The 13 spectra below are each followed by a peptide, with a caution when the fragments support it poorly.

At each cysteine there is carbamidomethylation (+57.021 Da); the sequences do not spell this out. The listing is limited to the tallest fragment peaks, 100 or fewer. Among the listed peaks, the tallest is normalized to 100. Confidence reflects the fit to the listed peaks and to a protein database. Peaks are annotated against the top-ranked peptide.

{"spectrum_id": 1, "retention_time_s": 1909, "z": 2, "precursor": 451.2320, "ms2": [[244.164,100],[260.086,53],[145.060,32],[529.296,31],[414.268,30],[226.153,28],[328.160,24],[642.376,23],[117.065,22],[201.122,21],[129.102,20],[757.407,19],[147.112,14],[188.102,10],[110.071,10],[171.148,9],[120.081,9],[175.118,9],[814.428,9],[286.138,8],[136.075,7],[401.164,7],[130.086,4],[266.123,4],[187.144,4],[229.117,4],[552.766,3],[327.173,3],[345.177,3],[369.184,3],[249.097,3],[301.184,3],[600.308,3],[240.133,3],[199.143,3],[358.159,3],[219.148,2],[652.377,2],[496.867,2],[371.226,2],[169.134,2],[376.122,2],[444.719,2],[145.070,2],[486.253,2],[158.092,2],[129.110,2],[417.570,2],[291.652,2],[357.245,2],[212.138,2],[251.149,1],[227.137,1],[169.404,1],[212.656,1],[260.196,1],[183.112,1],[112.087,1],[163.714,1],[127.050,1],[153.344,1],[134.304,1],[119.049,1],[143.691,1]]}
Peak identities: 147.112: y1+ +K, 244.164: y2+ +P, 357.245: y3+ +L, 414.268: y4+ +G, 529.296: y5+ +D, 642.376: y6+ +I, 757.407: y7+ +D, 814.428: y8+ +G, 145.060: b2+ +SG, 260.086: b3+ +D, 129.102: y1-H2O+, 130.086: y1-NH3+, 226.153: y2-H2O+, 227.137: y2-NH3+, 127.050: b2-H2O+, 117.065: a2+, 201.122: internal-DI-CO, 229.117: internal-DI, 286.138: internal-GDI, 401.164: internal-GDID
Best hit: SGDIDGLPK (confidence 0.99)
Calculated monoisotopic mass: 900.4553 Da | Protein match: Single-stranded DNA-binding protein 3 (SSBP3, Q9BWW4) | Taxon: Homo sapiens | Measured neutral mass: 900.449 Da

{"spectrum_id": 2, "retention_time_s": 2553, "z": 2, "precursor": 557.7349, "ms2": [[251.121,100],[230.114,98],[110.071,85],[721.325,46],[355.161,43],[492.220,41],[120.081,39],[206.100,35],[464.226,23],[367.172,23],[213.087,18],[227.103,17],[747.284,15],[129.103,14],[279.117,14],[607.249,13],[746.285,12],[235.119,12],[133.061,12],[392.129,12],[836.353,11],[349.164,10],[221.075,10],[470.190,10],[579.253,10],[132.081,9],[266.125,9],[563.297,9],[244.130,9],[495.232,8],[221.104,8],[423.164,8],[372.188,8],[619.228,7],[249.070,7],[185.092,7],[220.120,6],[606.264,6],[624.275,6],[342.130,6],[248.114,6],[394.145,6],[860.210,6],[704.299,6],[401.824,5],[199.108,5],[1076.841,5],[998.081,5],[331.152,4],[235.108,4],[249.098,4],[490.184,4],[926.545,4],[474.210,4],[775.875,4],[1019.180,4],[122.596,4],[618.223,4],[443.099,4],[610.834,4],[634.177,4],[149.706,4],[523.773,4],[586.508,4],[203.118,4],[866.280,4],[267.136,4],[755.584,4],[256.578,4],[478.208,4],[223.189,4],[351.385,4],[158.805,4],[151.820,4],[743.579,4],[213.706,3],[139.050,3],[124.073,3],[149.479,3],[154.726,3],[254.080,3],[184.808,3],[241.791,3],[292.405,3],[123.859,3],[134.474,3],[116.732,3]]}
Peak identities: 133.061: y1+ +N, 230.114: y2+ +P, 367.172: y3+ +H, 495.232: y4+ +Q, 624.275: y5+ +E, 721.325: y6+ +P, 836.353: y7+ +D, 492.220: y8++ +F, 279.117: b2+ +MF, 394.145: b3+ +D, 213.087: y2-NH3+, 349.164: y3-H2O+, 478.208: y4-NH3+, 606.264: y5-H2O+, 607.249: y5-NH3+, 704.299: y6-NH3+, 251.121: a2+, 199.108: internal-PE-CO, 227.103: internal-PE, 235.119: internal-HP, 266.125: internal-QH, 342.130: internal-DPE, 355.161: internal-PEQ, 470.190: internal-DPEQ, 110.071: Imm-H, 120.081: Imm-F
Best hit: MFDPEQHPN (confidence 0.99)
Calculated monoisotopic mass: 1113.4549 Da | Protein match: Carnitine O-palmitoyltransferase 1, muscle isoform (CPT1B, Q92523) | Taxon: Homo sapiens | Measured neutral mass: 1113.455 Da

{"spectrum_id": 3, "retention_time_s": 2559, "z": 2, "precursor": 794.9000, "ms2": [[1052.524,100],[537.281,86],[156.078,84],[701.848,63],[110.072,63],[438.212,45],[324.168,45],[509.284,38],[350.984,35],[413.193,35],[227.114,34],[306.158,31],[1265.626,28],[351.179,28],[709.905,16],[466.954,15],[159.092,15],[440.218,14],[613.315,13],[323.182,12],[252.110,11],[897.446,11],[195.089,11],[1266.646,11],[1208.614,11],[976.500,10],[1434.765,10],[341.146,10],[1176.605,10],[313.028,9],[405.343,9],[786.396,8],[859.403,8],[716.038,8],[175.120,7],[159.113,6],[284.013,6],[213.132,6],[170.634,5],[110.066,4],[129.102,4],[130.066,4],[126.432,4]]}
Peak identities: 156.078: y1+ +H, 227.114: y2+ +A, 413.193: y3+ +W, 613.315: y5+ +SL, 1052.524: y9+, 1208.614: y11+ +GV, 1265.626: y12+ +G, 701.848: y13++ +H, 324.168: b3+ +SVH, 438.212: b5+ +GG, 537.281: b6+ +V, 976.500: b10+, 1176.605: b12+ +SL, 306.158: b3-H2O+, 859.403: b9-H2O+, 159.113: a2+, 509.284: a6+, 786.396: prec-NH3++, 195.089: internal-HG, 252.110: internal-HGG, 341.146: internal-PQ[+0.9840]N, 351.179: internal-VHGG, 440.218: internal-VPQ[+0.9840]N, 110.072: Imm-H, 159.092: Imm-W
Best hit: SVHGGVPQ[+0.9840]NVSLWAH (confidence 0.50) or SVHGGVPQN[+0.9840]VSLWAH (confidence 0.50)
The doubt is over which residue is modified.
Protein match: Hyaluronidase-2 (HYAL2, Q12891) | Taxon: Homo sapiens | Measured neutral mass: 1587.785 Da

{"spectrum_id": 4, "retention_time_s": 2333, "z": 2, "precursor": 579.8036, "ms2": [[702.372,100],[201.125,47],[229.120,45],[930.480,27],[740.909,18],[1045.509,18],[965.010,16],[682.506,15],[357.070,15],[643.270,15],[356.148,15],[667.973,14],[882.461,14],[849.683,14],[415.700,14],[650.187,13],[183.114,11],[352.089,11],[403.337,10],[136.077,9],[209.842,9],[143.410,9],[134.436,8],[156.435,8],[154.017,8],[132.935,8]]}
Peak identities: 702.372: y5+, 930.480: y7+ +VQ[+0.9840], 229.120: b2+ +VE, 201.125: a2+
Best hit: VEVQ[+0.9840]WLRNN (confidence 0.55) or IDIDPEETVK (confidence 0.15)
Another sequence also explains some of the peaks.
Measured neutral mass: 1157.593 Da

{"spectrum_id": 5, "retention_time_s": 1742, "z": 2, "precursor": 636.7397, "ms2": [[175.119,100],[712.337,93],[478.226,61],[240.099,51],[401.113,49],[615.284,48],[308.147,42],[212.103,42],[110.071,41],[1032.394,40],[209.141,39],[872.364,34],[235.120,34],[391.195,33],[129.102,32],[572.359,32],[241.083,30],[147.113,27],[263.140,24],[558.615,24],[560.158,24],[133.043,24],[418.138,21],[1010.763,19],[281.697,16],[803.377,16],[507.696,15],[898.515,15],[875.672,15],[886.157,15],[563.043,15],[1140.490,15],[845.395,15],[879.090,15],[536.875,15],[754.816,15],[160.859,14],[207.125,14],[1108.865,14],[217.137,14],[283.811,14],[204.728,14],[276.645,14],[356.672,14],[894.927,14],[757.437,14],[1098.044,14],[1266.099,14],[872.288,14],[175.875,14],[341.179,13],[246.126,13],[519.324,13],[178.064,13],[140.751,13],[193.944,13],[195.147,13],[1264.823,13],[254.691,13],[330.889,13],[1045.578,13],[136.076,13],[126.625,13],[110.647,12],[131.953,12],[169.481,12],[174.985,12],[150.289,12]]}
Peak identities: 175.119: y1+ +R, 391.195: y3+ +TD, 478.226: y4+ +S, 615.284: y5+ +H, 308.147: y5++, 712.337: y6+ +P, 356.672: y6++, 872.364: y7+ +C, 1032.394: y8+ +C, 241.083: b2+ +[-17.0265]-QE, 401.113: b3+ +C, 507.696: y8-H2O++, 110.071: Imm-H, 133.043: Imm-C(cam)
Best hit: [-17.0265]-QECCPHSTDR (confidence 0.99)
Calculated monoisotopic mass: 1271.4659 Da | Protein match: Heterogeneous nuclear ribonucleoprotein K (HNRNPK, P61978) | Taxon: Homo sapiens | Measured neutral mass: 1271.465 Da

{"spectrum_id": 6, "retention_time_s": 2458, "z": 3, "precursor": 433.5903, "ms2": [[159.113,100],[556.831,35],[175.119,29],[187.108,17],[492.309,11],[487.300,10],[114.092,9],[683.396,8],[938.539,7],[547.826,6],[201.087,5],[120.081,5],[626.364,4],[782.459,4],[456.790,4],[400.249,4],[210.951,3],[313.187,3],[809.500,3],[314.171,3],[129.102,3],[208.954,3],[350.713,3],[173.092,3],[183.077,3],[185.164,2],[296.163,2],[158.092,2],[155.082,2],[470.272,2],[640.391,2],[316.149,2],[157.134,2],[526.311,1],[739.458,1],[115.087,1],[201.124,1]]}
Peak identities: 175.119: y1+ +R, 487.300: y4+ +PSK, 350.713: y6++ +GR, 400.249: y7++ +V, 456.790: y8++ +L, 492.309: y9++ +A, 556.831: y10++ +E, 187.108: b2+ +SV, 316.149: b3+ +E, 158.092: y1-NH3+, 470.272: y4-NH3+, 683.396: y6-NH3+, 782.459: y7-NH3+, 547.826: y10-H2O++, 159.113: a2+, 173.092: internal-EA-CO, 183.077: internal-EA-H2O, 201.087: internal-EA, 296.163: internal-EAL-H2O, 313.187: internal-PSK, 314.171: internal-EAL
Best hit: SVEALVGRPSKR (confidence 0.99)
Calculated monoisotopic mass: 1297.7466 Da | Protein match: T-box transcription factor TBX22 (TBX22, Q9Y458) | Taxon: Homo sapiens | Measured neutral mass: 1297.749 Da

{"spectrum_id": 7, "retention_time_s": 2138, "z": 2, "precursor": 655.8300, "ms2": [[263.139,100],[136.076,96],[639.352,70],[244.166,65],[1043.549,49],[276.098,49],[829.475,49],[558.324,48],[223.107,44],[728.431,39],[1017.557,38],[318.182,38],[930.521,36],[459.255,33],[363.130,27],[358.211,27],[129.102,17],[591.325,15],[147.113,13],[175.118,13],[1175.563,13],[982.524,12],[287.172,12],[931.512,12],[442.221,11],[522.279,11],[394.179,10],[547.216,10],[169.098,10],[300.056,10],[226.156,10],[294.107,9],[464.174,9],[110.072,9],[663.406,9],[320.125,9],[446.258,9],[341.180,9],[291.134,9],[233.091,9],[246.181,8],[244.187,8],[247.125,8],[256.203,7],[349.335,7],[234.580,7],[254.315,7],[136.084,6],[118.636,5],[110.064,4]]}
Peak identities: 147.113: y1+ +K, 244.166: y2+ +P, 358.211: y3+ +N, 459.255: y4+ +T, 558.324: y5+ +V, 728.431: y7+ +AV, 829.475: y8+ +T, 930.521: y9+ +T, 1017.557: y10+ +S, 294.107: b2+ +[+43.0058]-SY, 129.102: y1-H2O+, 226.156: y2-H2O+, 341.180: y3-NH3+, 442.221: y4-NH3+, 276.098: b2-H2O+, 363.130: b3-H2O+, 464.174: b4-H2O+, 136.076: Imm-Y
Best hit: [+43.0058]-SYSTTAVVTNPK (confidence 0.99)
Calculated monoisotopic mass: 1309.6514 Da | Protein match: Transthyretin (TTR, P02766) | Taxon: Homo sapiens | Measured neutral mass: 1309.645 Da

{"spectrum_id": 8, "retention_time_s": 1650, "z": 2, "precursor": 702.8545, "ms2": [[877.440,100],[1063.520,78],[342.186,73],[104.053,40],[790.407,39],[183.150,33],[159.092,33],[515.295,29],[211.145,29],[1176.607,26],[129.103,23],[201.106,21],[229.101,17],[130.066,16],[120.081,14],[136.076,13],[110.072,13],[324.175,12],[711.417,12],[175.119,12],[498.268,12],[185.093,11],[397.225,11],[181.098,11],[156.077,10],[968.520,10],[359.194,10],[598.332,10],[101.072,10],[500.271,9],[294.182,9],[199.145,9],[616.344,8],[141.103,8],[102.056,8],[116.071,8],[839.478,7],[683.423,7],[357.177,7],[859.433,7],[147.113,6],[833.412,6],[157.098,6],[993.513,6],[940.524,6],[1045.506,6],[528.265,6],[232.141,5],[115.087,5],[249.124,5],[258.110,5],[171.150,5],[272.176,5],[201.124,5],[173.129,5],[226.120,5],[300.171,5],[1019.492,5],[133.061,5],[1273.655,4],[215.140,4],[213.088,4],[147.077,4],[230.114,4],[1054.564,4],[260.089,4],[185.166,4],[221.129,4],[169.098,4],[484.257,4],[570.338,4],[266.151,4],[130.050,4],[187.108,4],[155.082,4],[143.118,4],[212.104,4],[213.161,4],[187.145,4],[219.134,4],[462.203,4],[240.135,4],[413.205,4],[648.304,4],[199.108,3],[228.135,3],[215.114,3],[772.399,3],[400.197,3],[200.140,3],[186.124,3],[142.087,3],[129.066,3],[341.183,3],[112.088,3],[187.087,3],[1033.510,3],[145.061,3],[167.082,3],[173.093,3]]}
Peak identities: 175.119: y1+ +R, 232.141: y2+ +G, 515.295: y5+ +PSV, 616.344: y6+ +T, 790.407: y8+ +SS, 877.440: y9+ +S, 1063.520: y10+ +W, 1176.607: y11+ +L, 1273.655: y12+ +P, 229.101: b2+ +MP, 342.186: b3+ +L, 528.265: b4+ +W, 215.114: y2-NH3+, 498.268: y5-NH3+, 598.332: y6-H2O+, 772.399: y8-H2O+, 859.433: y9-H2O+, 1045.506: y10-H2O+, 324.175: b3-H2O+, 201.106: a2+, 500.271: a4+, 129.103: internal-VG-CO, 157.098: internal-VG, 167.082: internal-PS-H2O, 169.098: internal-SV-H2O, 181.098: internal-TP-H2O, 183.150: internal-PL-CO, 185.093: internal-PS, 187.108: internal-SV, 199.108: internal-TP, 211.145: internal-PL, 272.176: internal-LW-CO, 300.171: internal-LW, 341.183: internal-PSVG, 397.225: internal-PLW, 484.257: internal-PLWS, 104.053: Imm-M, 112.088: Imm-R-NH3, 159.092: Imm-W
Best hit: MPLWSSSTPSVGR (confidence 0.99)
Calculated monoisotopic mass: 1403.6867 Da | Protein match: Fc receptor-like protein 5 (FCRL5, Q96RD9) | Taxon: Homo sapiens | Measured neutral mass: 1403.694 Da

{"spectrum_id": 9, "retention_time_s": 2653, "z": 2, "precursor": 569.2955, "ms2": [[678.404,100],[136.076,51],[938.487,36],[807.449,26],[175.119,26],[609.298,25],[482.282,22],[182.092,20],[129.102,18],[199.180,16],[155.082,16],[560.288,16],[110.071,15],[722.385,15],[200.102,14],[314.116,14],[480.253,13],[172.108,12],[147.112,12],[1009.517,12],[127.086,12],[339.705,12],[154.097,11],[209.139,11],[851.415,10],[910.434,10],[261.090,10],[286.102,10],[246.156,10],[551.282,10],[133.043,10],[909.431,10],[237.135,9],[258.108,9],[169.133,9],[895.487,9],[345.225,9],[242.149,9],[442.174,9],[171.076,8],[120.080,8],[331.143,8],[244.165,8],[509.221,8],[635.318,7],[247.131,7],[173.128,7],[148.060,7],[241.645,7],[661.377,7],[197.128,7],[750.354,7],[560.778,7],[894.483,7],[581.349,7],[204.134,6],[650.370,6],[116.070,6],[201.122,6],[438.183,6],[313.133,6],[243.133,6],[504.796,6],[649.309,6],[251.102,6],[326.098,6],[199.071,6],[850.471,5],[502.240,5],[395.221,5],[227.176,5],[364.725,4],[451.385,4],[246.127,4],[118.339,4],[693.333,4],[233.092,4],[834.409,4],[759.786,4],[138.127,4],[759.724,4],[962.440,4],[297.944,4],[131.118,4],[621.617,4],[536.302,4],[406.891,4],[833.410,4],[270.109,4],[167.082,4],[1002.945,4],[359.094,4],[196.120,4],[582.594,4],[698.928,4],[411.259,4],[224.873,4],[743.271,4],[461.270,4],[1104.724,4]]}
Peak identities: 175.119: y1+ +R, 246.156: y2+ +A, 345.225: y3+ +V, 482.282: y4+ +H, 581.349: y5+ +V, 678.404: y6+ +P, 339.705: y6++, 807.449: y7+ +E, 938.487: y8+ +M, 1009.517: y9+ +A, 200.102: b2+ +QA, 331.143: b3+ +M, 661.377: y6-NH3+, 395.221: y7-H2O++, 182.092: b2-H2O+, 313.133: b3-H2O+, 314.116: b3-NH3+, 442.174: b4-H2O+, 172.108: a2+, 560.288: prec-H2O++, 560.778: prec-NH3++, 110.071: Imm-H
Best hit: QAMEPVHVAR (confidence 0.99)
Calculated monoisotopic mass: 1136.5761 Da | Protein match: 26S proteasome non-ATPase regulatory subunit 5 (PSMD5, Q16401) | Taxon: Homo sapiens | Measured neutral mass: 1136.576 Da

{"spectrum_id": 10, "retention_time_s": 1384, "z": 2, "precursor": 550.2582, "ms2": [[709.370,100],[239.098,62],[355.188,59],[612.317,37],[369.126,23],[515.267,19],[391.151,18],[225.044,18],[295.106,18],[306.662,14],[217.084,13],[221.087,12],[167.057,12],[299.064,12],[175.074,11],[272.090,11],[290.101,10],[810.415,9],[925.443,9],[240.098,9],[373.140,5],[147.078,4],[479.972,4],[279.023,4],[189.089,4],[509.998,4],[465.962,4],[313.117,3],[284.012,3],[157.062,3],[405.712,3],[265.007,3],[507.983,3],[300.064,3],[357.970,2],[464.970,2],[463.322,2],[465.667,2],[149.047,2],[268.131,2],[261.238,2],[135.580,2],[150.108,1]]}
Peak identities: 515.267: y5+, 612.317: y6+ +P, 306.662: y6++, 709.370: y7+ +P, 355.188: y7++, 810.415: y8+ +T, 405.712: y8++, 925.443: y9+ +D, 175.074: b2+ +SS, 290.101: b3+ +D, 391.151: b4+ +T, 157.062: b2-H2O+, 272.090: b3-H2O+, 373.140: b4-H2O+, 147.078: a2+, 189.089: internal-DT-CO, 217.084: internal-DT
Best hit: SSDTPPPGGER (confidence 0.90)
Calculated monoisotopic mass: 1098.4942 Da | Measured neutral mass: 1098.502 Da

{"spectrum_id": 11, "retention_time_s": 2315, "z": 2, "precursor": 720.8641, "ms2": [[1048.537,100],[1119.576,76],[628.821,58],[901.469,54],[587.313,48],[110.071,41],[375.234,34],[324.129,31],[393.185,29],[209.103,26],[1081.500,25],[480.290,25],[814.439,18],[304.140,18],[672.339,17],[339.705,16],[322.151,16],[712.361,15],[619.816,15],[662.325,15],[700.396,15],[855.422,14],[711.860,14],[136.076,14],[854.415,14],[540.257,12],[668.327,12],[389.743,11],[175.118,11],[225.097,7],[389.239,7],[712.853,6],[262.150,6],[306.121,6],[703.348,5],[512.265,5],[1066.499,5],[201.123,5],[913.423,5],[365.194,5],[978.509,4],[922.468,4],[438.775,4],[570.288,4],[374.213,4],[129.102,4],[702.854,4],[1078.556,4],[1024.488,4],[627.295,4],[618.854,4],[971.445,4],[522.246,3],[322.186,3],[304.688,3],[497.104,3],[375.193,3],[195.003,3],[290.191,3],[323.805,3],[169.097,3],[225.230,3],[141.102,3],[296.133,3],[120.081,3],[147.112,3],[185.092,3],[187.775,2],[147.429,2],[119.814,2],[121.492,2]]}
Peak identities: 175.118: y1+ +R, 262.150: y2+ +S, 375.234: y3+ +I, 587.313: y5+ +PN[+0.9840], 700.396: y6+ +L, 814.439: y7+ +N, 901.469: y8+ +S, 1048.537: y9+ +F, 1119.576: y10+ +A, 628.821: y11++ +H, 672.339: y12++ +S, 185.092: b2+ +PS, 322.151: b3+ +H, 393.185: b4+ +A, 540.257: b5+ +F, 627.295: b6+ +S, 854.415: b8+ +NL, 1066.499: b10+ +PN[+0.9840], 570.288: y5-NH3+, 619.816: y11-H2O++, 304.140: b3-H2O+, 522.246: b5-H2O+, 365.194: a4+, 711.860: prec-H2O++, 201.123: internal-IS, 209.103: internal-HA, 225.097: internal-SH, 296.133: internal-SHA, 110.071: Imm-H, 120.081: Imm-F, 712.361: prec-H2O++ M+1, 855.422: b8+ M+1
Best hit: PSHAFSNLPN[+0.9840]ISR (confidence 0.99)
Calculated monoisotopic mass: 1439.7157 Da | Protein match: Thyrotropin receptor (TSHR, P16473) | Taxon: Homo sapiens | Measured neutral mass: 1439.714 Da

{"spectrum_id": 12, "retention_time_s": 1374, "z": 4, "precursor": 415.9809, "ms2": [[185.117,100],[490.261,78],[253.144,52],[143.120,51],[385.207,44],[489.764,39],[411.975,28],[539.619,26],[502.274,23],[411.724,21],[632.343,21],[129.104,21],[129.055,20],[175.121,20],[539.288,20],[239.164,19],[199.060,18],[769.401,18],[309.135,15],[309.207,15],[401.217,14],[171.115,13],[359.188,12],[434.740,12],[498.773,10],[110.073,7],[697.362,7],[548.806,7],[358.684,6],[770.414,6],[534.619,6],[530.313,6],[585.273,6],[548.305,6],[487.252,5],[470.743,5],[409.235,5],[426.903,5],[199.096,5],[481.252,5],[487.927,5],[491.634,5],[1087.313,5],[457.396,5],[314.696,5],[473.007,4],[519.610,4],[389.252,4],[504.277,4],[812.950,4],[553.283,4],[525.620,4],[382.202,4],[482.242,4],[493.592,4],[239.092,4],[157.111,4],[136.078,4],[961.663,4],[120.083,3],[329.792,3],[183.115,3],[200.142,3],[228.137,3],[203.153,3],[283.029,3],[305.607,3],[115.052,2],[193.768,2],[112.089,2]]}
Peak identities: 175.121: y1+ +R, 389.252: y3+ +TL, 504.277: y4+ +D, 632.343: y5+ +Q, 769.401: y6+ +H, 385.207: y6++, 434.740: y7++ +V, 498.773: y8++ +Q, 548.305: y9++ +V, 157.111: y1-H2O+, 487.252: y4-NH3+, 489.764: y8-H2O++, 490.261: y8-NH3++, 539.288: y9-H2O++, 411.724: prec-NH3++++, 110.073: Imm-H, 112.089: Imm-R-NH3, 411.975: prec-NH3++++ M+1, 548.806: y9++ M+1
Best hit: [-17.0265]-QALAKAVQVHQDTLR (confidence 0.90)
Calculated monoisotopic mass: 1659.9057 Da | Measured neutral mass: 1659.894 Da

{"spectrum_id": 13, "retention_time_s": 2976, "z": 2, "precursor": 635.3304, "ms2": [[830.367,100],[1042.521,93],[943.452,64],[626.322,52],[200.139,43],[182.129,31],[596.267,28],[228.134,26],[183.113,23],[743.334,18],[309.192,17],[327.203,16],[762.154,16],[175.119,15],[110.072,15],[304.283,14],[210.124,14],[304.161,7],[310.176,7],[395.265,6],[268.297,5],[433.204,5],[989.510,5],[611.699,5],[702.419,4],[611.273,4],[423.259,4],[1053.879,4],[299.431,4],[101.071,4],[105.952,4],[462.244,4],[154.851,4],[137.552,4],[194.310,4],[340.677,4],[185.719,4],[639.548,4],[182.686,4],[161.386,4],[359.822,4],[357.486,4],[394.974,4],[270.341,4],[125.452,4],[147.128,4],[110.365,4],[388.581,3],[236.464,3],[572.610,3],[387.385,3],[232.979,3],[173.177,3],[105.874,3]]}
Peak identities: 175.119: y1+ +R, 304.161: y2+ +E, 433.204: y3+ +E, 596.267: y4+ +Y, 743.334: y5+ +F, 830.367: y6+ +S, 943.452: y7+ +I, 1042.521: y8+ +V, 228.134: b2+ +QV, 327.203: b3+ +V, 210.124: b2-H2O+, 309.192: b3-H2O+, 310.176: b3-NH3+, 423.259: b4-NH3+, 101.071: a1+, 200.139: a2+, 626.322: prec-H2O++
Best hit: QVVISFYEER (confidence 0.99)
Calculated monoisotopic mass: 1268.6401 Da | Protein match: Chromobox protein homolog 1 (CBX1, P83916) | Taxon: Homo sapiens | Measured neutral mass: 1268.646 Da

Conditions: The specimen is from Homo sapiens. Fragmentation technique: HCD.